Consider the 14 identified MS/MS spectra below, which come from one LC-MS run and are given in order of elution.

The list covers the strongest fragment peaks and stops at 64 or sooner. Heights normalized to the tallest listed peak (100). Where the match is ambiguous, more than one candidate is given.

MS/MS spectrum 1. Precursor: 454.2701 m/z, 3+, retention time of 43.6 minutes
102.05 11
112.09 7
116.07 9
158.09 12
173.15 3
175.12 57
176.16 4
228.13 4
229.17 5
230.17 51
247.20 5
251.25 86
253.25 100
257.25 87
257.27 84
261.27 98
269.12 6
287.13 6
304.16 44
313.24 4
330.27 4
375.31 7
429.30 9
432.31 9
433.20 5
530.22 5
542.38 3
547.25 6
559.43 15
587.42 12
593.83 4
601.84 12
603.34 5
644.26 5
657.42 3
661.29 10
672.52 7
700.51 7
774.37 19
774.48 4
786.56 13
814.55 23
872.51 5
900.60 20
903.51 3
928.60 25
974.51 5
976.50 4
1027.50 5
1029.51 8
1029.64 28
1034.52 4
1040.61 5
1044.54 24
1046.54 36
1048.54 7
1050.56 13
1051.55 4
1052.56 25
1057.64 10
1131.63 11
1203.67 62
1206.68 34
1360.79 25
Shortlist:
- [TMT6plex]-K[TMT6plex]LNNEER, 99%
Marked peaks: 175.12 y1 | 304.16 y2 | 433.20 y3 | 547.25 y4 | 661.29 y5 | 774.37 y6 | 587.42 b1 | 700.51 b2 | 814.55 b3 | 928.60 b4 | 1057.64 b5 | 158.09 y1-NH3 | 287.13 y2-NH3 | 530.22 y4-NH3 | 644.26 y5-NH3 | 1040.61 b5-NH3 | 559.43 a1 | 672.52 a2 | 786.56 a3 | 900.60 a4 | 1029.64 a5 | 1360.79 precursor | 102.05 imm. E | 112.09 imm. R-NH3 | 230.17 tag ion

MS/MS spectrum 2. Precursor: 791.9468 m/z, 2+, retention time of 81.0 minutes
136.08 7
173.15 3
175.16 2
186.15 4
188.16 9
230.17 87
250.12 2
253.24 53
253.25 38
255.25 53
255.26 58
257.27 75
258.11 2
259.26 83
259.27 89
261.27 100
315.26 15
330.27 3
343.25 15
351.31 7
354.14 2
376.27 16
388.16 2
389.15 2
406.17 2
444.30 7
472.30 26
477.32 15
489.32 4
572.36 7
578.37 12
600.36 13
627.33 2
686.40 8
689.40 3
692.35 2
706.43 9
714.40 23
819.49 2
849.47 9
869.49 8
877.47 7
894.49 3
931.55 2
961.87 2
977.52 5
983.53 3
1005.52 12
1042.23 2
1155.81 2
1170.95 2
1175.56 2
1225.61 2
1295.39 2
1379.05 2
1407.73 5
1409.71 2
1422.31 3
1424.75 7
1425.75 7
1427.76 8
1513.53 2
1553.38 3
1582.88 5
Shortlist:
- [TMT6plex]-LEQNYQTTK[TMT6plex], 99%
Marked peaks: 376.27 y1 | 477.32 y2 | 578.37 y3 | 706.43 y4 | 869.49 y5 | 983.53 y6 | 343.25 b1 | 472.30 b2 | 600.36 b3 | 714.40 b4 | 877.47 b5 | 1005.52 b6 | 689.40 y4-NH3 | 315.26 a1 | 444.30 a2 | 572.36 a3 | 686.40 a4 | 849.47 a5 | 977.52 a6 | 1582.88 precursor | 406.17 internal QNY | 136.08 imm. Y | 230.17 tag ion

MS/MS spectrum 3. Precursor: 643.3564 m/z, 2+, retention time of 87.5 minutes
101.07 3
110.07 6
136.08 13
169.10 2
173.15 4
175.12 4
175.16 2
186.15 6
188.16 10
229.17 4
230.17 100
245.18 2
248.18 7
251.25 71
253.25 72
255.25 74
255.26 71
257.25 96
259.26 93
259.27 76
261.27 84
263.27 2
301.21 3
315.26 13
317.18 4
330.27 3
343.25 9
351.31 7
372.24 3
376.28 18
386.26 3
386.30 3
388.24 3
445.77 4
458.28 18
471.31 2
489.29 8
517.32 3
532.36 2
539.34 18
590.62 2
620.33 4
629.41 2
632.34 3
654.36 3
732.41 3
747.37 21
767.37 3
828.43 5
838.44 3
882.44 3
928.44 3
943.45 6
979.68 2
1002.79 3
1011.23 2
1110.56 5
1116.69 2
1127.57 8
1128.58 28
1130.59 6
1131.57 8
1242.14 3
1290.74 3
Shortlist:
- [TMT6plex]-LDSSDYK[TMT6plex], 90%
Marked peaks: 376.28 y1 | 539.34 y2 | 654.36 y3 | 828.43 y5 | 943.45 y6 | 343.25 b1 | 458.28 b2 | 632.34 b4 | 747.37 b5 | 315.26 a1 | 517.32 a3 | 136.08 imm. Y | 230.17 tag ion

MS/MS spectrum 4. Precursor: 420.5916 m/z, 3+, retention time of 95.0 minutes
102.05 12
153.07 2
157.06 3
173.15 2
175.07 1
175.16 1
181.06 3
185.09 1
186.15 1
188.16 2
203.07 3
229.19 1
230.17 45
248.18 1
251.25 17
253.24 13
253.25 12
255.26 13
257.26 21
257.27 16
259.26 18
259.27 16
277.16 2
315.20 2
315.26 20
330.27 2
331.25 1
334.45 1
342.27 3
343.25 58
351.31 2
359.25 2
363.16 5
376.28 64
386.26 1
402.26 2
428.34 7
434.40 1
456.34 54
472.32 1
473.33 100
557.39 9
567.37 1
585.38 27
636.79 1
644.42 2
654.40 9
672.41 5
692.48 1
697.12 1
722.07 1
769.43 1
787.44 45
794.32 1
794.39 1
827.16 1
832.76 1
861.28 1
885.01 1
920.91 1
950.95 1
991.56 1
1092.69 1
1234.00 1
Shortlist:
- [TMT6plex]-LLESDPK[TMT6plex], 98%
Marked peaks: 376.28 y1 | 473.33 y2 | 343.25 b1 | 456.34 b2 | 585.38 b3 | 672.41 b4 | 787.44 b5 | 359.25 y1-NH3 | 567.37 b3-H2O | 654.40 b4-H2O | 769.43 b5-H2O | 315.26 a1 | 428.34 a2 | 557.39 a3 | 644.42 a4 | 175.07 internal SD-CO | 203.07 internal SD | 102.05 imm. E | 230.17 tag ion

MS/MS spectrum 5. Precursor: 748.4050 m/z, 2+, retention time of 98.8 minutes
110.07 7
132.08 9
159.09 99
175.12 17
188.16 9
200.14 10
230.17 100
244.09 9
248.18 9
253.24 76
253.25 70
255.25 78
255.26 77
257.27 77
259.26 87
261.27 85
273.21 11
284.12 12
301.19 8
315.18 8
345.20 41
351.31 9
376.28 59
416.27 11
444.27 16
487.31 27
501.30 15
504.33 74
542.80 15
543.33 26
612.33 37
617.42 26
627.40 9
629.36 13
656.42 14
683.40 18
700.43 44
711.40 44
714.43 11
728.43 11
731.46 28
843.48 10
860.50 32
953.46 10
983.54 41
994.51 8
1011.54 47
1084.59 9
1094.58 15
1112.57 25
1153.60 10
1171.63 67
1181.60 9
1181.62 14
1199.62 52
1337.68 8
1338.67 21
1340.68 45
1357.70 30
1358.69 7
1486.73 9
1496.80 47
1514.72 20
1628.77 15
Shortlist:
- [TMT6plex]-DVVISTTGMTSR, 90%
Marked peaks: 175.12 y1 | 345.20 b1 | 444.27 b2 | 543.33 b3 | 656.42 b4 | 416.27 a2 | 230.17 tag ion

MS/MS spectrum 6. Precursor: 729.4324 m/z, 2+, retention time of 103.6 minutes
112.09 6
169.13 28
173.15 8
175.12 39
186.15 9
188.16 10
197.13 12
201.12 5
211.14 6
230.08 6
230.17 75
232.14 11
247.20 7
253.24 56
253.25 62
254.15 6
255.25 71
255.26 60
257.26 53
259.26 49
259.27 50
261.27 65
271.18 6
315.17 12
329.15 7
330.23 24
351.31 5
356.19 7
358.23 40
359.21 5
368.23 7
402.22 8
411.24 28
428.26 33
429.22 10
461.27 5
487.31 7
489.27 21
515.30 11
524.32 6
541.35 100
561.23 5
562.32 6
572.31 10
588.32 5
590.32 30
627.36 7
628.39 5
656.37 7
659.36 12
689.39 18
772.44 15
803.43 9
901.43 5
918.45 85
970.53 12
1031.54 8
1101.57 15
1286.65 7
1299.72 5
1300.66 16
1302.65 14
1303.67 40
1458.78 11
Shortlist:
- [TMT6plex]-ETQALILSPTR, 90%
Marked peaks: 175.12 y1 | 359.21 b1 | 588.32 b3 | 659.36 b4 | 772.44 b5 | 356.19 y3-NH3 | 112.09 imm. R-NH3 | 230.17 tag ion

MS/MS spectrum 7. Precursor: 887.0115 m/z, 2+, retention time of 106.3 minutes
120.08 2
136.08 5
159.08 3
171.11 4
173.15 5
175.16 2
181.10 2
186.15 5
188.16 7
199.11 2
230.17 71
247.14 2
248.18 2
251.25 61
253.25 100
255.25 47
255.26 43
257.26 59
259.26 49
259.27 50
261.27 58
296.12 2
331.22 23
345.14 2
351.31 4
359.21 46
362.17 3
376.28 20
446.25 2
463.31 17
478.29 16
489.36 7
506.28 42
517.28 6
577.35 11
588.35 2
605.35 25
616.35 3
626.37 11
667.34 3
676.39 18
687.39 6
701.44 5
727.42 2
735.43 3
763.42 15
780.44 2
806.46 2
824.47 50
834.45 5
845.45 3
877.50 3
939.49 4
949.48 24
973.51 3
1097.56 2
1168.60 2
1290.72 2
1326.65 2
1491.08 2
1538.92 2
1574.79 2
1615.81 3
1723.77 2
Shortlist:
- [TMT6plex]-ESAVAASQVPDLK[TMT6plex], 90%
Marked peaks: 376.28 y1 | 489.36 y2 | 701.44 y4 | 359.21 b1 | 446.25 b2 | 517.28 b3 | 616.35 b4 | 687.39 b5 | 845.45 b7 | 973.51 b8 | 331.22 a1 | 588.35 a4 | 230.17 tag ion
Further peaks fit a co-eluting peptide: [TMT6plex]-EFVASADPTYSK[TMT6plex] (2+), giving 463.31 y2 | 506.28 b2 | 605.35 b3 | 626.37 y3 | 676.39 b4 | 727.42 y4 | 763.42 b5 | 824.47 y5 | 834.45 b6 | 939.49 y6 | 949.48 b7 | 1168.60 y9

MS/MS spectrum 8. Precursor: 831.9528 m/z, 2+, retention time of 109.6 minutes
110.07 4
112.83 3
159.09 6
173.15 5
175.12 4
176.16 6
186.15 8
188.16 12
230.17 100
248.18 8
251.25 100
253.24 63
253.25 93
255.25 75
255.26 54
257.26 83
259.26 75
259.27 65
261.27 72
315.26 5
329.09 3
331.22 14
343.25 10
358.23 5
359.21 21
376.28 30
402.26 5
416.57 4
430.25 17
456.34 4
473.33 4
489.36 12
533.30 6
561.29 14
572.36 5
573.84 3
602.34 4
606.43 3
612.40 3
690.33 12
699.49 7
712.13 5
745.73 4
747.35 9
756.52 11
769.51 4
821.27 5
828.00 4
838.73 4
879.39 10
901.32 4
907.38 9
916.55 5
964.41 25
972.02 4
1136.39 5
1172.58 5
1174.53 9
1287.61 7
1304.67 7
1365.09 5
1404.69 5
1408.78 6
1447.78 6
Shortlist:
- [TMT6plex]-EAMEGC[Carbamidomethyl]GPLLK[TMT6plex], 99%
Marked peaks: 376.28 y1 | 489.36 y2 | 699.49 y4 | 756.52 y5 | 916.55 y6 | 1304.67 y10 | 359.21 b1 | 430.25 b2 | 561.29 b3 | 690.33 b4 | 747.35 b5 | 907.38 b6 | 964.41 b7 | 1174.53 b9 | 1287.61 b10 | 331.22 a1 | 402.26 a2 | 533.30 a3 | 879.39 a6 | 230.17 tag ion

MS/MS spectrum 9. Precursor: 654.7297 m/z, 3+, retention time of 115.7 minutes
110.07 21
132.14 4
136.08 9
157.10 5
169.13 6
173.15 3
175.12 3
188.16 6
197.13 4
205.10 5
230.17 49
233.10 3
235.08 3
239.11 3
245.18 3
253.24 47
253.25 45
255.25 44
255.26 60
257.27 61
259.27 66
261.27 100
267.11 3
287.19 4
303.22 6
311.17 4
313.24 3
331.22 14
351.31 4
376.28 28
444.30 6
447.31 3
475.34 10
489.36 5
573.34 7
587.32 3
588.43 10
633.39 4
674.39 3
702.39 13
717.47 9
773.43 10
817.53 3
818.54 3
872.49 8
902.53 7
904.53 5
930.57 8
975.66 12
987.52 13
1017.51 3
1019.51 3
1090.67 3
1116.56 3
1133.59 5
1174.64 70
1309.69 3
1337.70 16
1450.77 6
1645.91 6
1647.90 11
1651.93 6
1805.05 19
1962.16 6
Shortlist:
- [TMT6plex]-TIEEAVDEK[TMT6plex]IK[TMT6plex], 90%
Marked peaks: 376.28 y1 | 489.36 y2 | 245.18 y2++ | 975.66 y4 | 331.22 b1 | 444.30 b2 | 573.34 b3 | 702.39 b4 | 773.43 b5 | 872.49 b6 | 987.52 b7 | 1116.56 b8 | 303.22 a1 | 674.39 a4 | 1962.16 precursor | 230.17 tag ion

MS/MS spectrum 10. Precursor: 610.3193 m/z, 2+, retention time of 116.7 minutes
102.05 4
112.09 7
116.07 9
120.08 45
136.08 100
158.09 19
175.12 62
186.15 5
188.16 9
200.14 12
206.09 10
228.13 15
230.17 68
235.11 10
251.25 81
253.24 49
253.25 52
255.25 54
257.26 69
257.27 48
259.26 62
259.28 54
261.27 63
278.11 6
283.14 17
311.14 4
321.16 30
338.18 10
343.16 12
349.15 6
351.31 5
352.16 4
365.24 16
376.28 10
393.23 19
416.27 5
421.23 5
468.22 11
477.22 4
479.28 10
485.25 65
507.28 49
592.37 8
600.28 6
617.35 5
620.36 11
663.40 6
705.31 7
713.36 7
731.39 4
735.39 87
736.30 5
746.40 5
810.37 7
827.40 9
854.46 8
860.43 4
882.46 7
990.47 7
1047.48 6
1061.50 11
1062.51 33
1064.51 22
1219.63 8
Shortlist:
- [TMT6plex]-YNLDFYR, 99%
Marked peaks: 175.12 y1 | 338.18 y2 | 485.25 y3 | 600.28 y4 | 713.36 y5 | 827.40 y6 | 393.23 b1 | 507.28 b2 | 620.36 b3 | 735.39 b4 | 882.46 b5 | 158.09 y1-NH3 | 321.16 y2-NH3 | 468.22 y3-NH3 | 810.37 y6-NH3 | 365.24 a1 | 479.28 a2 | 592.37 a3 | 854.46 a5 | 1219.63 precursor | 343.16 internal NLD | 112.09 imm. R-NH3 | 120.08 imm. F | 136.08 imm. Y | 230.17 tag ion

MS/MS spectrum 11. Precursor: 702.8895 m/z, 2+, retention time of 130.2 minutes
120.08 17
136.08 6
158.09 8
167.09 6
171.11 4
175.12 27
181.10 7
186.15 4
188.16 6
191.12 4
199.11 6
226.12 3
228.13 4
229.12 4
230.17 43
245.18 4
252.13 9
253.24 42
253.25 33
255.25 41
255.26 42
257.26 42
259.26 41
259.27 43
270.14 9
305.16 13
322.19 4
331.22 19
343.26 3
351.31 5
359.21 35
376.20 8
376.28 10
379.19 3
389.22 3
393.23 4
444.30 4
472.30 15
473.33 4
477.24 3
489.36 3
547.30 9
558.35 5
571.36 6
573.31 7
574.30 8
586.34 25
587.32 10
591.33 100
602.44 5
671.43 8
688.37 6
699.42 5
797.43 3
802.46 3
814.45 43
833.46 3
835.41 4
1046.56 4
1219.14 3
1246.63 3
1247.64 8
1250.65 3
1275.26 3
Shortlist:
- [TMT6plex]-ELNLDPTAFR, 99%
Marked peaks: 175.12 y1 | 322.19 y2 | 393.23 y3 | 591.33 y5 | 1046.56 y9 | 359.21 b1 | 472.30 b2 | 586.34 b3 | 699.42 b4 | 814.45 b5 | 158.09 y1-NH3 | 305.16 y2-NH3 | 376.20 y3-NH3 | 477.24 y4-NH3 | 573.31 y5-H2O | 574.30 y5-NH3 | 797.43 b5-NH3 | 331.22 a1 | 444.30 a2 | 558.35 a3 | 671.43 a4 | 171.11 internal PT-CO | 181.10 internal PT-H2O | 199.11 internal PT | 228.13 internal LN | 229.12 internal LD | 252.13 internal PTA-H2O | 270.14 internal PTA | 120.08 imm. F | 230.17 tag ion

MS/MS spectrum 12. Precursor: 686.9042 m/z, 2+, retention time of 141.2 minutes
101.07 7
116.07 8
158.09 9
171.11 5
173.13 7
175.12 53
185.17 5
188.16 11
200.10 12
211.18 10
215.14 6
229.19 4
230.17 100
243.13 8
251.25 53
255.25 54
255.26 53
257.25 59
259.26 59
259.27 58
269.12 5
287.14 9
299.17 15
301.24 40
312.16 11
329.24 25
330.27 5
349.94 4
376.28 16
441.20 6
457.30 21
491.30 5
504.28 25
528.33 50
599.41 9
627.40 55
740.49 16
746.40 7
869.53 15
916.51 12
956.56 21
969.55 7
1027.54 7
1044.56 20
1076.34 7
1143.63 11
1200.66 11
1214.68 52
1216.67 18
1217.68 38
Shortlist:
- [TMT6plex]-VQAVIESLER, 99%
Marked peaks: 175.12 y1 | 504.28 y4 | 746.40 y6 | 916.51 y8 | 1044.56 y9 | 329.24 b1 | 457.30 b2 | 528.33 b3 | 627.40 b4 | 740.49 b5 | 869.53 b6 | 956.56 b7 | 158.09 y1-NH3 | 287.14 y2-NH3 | 1027.54 y9-NH3 | 301.24 a1 | 599.41 a4 | 299.17 internal QAV | 101.07 imm. Q | 230.17 tag ion

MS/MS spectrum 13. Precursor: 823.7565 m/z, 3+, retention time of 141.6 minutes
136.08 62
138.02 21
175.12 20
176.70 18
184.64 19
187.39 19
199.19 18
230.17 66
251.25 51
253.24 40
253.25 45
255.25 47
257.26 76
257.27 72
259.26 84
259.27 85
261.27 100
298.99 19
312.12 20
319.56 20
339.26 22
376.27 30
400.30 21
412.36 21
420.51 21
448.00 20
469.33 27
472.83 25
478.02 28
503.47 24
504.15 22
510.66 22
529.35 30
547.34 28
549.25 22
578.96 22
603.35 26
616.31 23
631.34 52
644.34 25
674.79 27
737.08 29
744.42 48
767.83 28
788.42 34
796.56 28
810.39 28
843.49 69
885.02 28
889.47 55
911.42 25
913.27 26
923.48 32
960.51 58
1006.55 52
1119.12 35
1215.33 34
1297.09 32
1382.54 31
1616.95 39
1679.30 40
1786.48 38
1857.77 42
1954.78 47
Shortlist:
- [TMT6plex]-IQC[Carbamidomethyl]IVYTGDTEATGSDILQR, 90%
Marked peaks: 175.12 y1 | 529.35 y4 | 788.42 y7 | 889.47 y8 | 960.51 y9 | 631.34 b3 | 744.42 b4 | 843.49 b5 | 1006.55 b6 | 603.35 a3 | 136.08 imm. Y | 230.17 tag ion

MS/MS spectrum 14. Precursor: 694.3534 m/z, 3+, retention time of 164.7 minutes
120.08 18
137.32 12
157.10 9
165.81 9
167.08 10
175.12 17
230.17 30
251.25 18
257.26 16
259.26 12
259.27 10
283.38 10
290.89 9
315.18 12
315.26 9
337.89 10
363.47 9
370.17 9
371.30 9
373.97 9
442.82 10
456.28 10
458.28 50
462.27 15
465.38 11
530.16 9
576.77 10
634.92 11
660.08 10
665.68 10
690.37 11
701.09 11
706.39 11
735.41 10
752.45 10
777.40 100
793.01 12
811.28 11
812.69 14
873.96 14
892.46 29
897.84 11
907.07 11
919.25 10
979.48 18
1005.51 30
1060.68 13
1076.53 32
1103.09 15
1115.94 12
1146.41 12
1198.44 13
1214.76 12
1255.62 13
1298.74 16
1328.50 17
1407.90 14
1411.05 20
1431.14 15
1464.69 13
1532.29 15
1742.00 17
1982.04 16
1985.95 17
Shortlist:
- [TMT6plex]-LDFGDIDPSGEMIVSTR, 99%
Marked peaks: 175.12 y1 | 462.27 y4 | 706.39 y6 | 892.46 y8 | 979.48 y9 | 1076.53 y10 | 458.28 b2 | 777.40 b5 | 1005.51 b7 | 315.26 a1 | 120.08 imm. F | 230.17 tag ion

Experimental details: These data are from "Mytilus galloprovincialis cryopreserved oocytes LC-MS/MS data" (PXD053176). Biological source: Mytilus galloprovincialis. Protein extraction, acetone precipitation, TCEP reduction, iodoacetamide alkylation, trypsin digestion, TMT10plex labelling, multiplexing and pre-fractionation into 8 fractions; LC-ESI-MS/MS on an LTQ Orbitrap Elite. Conditions of this sample: material: oocytes; multiplexed conditions: seawater control, DMSO 1.5 M, ethylene glycol 1.5 M, each cryoprotectant with flash freezing or monitored slow freezing; fraction: 4. Digestion of the proteins employed trypsin. The measurements were made on LTQ Orbitrap Elite.